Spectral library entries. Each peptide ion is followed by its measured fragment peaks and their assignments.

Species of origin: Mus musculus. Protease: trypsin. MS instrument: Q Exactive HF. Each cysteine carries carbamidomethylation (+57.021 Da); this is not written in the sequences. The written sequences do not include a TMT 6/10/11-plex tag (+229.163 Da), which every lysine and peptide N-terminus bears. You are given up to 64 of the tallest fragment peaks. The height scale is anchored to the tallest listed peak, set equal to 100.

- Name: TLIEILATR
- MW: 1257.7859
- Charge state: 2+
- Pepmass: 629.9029
(102.056, 11) (Imm-E), (112.087, 7) (Imm-R-17), (115.087, 5), (116.071, 8), (144.077, 5)
(158.093, 17) (y(1)-17), (173.092, 7) (AT internal), (173.150, 6), (175.119, 53) (y(1)), (175.156, 5)
(176.160, 7), (183.113, 5), (188.160, 9), (199.181, 5) (LI-28 internal), (212.103, 21)
(213.087, 12), (215.140, 6) (IE-28 internal), (227.176, 9) (LI internal), (230.171, 56) (whole tag), (243.134, 10) (IE internal)
(259.141, 15) (y(2)-17), (276.167, 5) (y(2)), (287.192, 9) (y(5)(2+)), (294.182, 6), (301.244, 7)
(303.223, 14) (a(1)), (311.172, 6), (329.239, 14), (330.179, 8) (y(3)-17), (331.218, 30) (b(1))
(347.204, 6) (y(3)), (356.219, 16) (LIE internal), (365.219, 16), (394.208, 5), (416.307, 8) (a(2))
(428.308, 7), (444.303, 34) (b(2)), (460.288, 8) (y(4)), (469.305, 5) (LIEI internal), (529.392, 6) (a(3))
(543.335, 77), (557.387, 25) (b(3)), (573.373, 25) (y(5)), (576.314, 11), (607.889, 8)
(656.419, 27), (658.437, 8) (a(4)), (686.430, 100) (b(4)), (688.332, 5), (702.417, 12) (y(6))
(771.524, 6) (a(5)), (799.515, 47) (b(5)), (815.500, 15) (y(7)), (868.499, 26), (912.597, 12) (b(6))
(928.584, 17) (y(8)), (983.637, 5) (b(7)), (1029.631, 14), (1057.643, 5), (1083.646, 6)
(1084.652, 6), (1086.656, 5), (1100.669, 21), (1101.668, 42)
//
Estimated confidence: 0.99

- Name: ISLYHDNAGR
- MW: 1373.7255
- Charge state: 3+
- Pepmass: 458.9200
(110.072, 100) (Imm-H), (112.087, 6) (Imm-R-17), (115.087, 8), (116.071, 5), (120.081, 10)
(136.076, 40) (Imm-Y), (143.082, 6), (156.077, 7), (158.093, 17) (y(1)-17), (167.093, 19)
(175.119, 25) (y(1)), (188.160, 4), (201.124, 5) (SL internal), (215.114, 6) (y(2)-17), (230.077, 6) (DN internal)
(230.170, 62) (whole tag), (253.093, 6) (HD internal), (256.145, 43), (258.109, 5), (270.143, 27)
(273.213, 5), (287.164, 7), (301.208, 5), (303.178, 5) (y(3)), (311.661, 6)
(315.260, 18) (a(1)), (320.667, 4), (335.158, 4) (y(6)(2+)), (342.271, 9), (343.255, 30) (b(1))
(345.197, 12), (360.281, 8), (361.265, 10), (362.185, 4), (364.209, 5)
(376.276, 24), (385.189, 5), (393.225, 4), (400.194, 9) (y(4)-17), (402.292, 5) (a(2))
(412.276, 10) (b(2)-18), (414.292, 8), (417.221, 37) (y(4)), (430.287, 54) (b(2)), (443.200, 4)
(463.308, 4), (489.361, 6), (492.293, 5), (502.283, 17), (515.222, 6) (y(5)-17)
(515.376, 17) (a(3)), (525.361, 9) (b(3)-18), (532.248, 26) (y(5)), (543.371, 33) (b(3)), (546.382, 11)
(573.320, 25), (605.379, 4), (616.362, 4), (644.358, 44), (669.307, 6) (y(6))
(678.441, 8) (a(4)), (706.435, 12) (b(4)), (715.395, 23), (786.433, 4)
//
Estimated confidence: 0.90

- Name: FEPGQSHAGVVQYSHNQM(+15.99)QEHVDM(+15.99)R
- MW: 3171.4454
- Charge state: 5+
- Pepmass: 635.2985
(101.072, 9) (Imm-Q), (110.072, 100) (Imm-H), (120.081, 8) (Imm-F), (136.076, 14) (Imm-Y), (171.076, 2)
(175.119, 7) (y(1)), (179.093, 3), (197.103, 5) (SH-28 internal), (207.088, 3) (SH-18 internal), (209.104, 4) (HA internal)
(215.365, 3), (225.099, 9) (SH internal), (228.134, 8) (VQ internal), (230.170, 20) (whole tag), (258.156, 35) (y(2)-64)
(321.120, 6), (322.154, 14) (y(2)), (331.217, 2), (339.131, 4), (373.185, 8) (y(3)-64)
(376.276, 10), (377.239, 5) (b(1)), (437.182, 3) (y(3)), (441.245, 3), (466.270, 4)
(472.253, 7) (y(4)-64), (473.330, 9), (478.287, 4) (a(2)), (492.760, 8), (494.281, 7)
(497.751, 3) (b(7)-18(2+)), (506.282, 27) (b(2)), (506.756, 10) (b(7)(2+)), (529.311, 4), (536.249, 4) (y(4))
(542.275, 11) (b(8)(2+)), (562.280, 3), (570.786, 29) (b(9)(2+)), (603.354, 67), (606.323, 14)
(609.309, 9) (y(5)-64), (611.314, 2) (b(10)-18(2+)), (620.320, 18) (b(10)(2+)), (641.349, 5), (660.358, 11) (b(4))
(669.857, 6) (b(11)(2+)), (677.381, 4), (687.380, 2), (705.435, 5), (733.374, 2)
(733.882, 4) (b(12)(2+)), (738.351, 2) (y(6)-64), (760.419, 4) (a(5)), (788.417, 12) (b(5)), (847.451, 4) (a(6))
(857.439, 8) (b(6)-18), (859.430, 4), (875.448, 14) (b(6)), (931.531, 19), (949.448, 3)
(1048.573, 4), (1050.575, 4), (1051.578, 4), (1147.525, 3)
//
Estimated confidence: 0.99

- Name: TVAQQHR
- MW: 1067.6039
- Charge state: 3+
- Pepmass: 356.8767
(101.072, 22) (Imm-Q), (102.056, 3), (110.072, 41) (Imm-H), (112.087, 7) (Imm-R-17), (115.087, 3)
(116.071, 9), (147.113, 3), (156.077, 5), (156.593, 6) (y(2)(2+)), (157.109, 4) (y(1)-18)
(158.093, 13) (y(1)-17), (165.621, 9), (173.150, 6), (175.119, 68) (y(1)), (176.160, 5)
(192.644, 6), (201.649, 4), (212.110, 4) (y(3)-17(2+)), (220.120, 4), (221.104, 11)
(230.170, 30) (whole tag), (247.196, 3), (248.115, 5), (249.099, 13), (252.146, 7)
(266.125, 4) (QH internal), (267.625, 3), (273.176, 17), (276.137, 4) (y(4)-17(2+)), (277.141, 5)
(278.125, 3), (285.011, 3), (287.007, 12), (287.192, 15), (294.168, 5) (y(2)-18)
(295.153, 7) (y(2)-17), (303.223, 22) (a(1)), (312.178, 21) (y(2)), (313.207, 12), (330.215, 4)
(331.218, 100) (b(1)), (332.136, 3), (363.177, 3), (377.157, 7), (386.261, 5)
(402.292, 26) (a(2)), (405.199, 5), (406.183, 4), (412.276, 11) (b(2)-18), (422.227, 6) (y(3)-18)
(423.210, 13) (y(3)-17), (430.287, 85) (b(2)), (440.237, 18) (y(3)), (441.293, 5), (442.253, 4)
(473.329, 7) (a(3)), (501.324, 34) (b(3)), (518.351, 10), (534.243, 16), (551.269, 20) (y(4)-17)
(568.296, 8) (y(4)), (622.307, 4) (y(5)-17), (629.384, 6) (b(4)), (639.332, 5) (y(5))
//
Estimated confidence: 0.99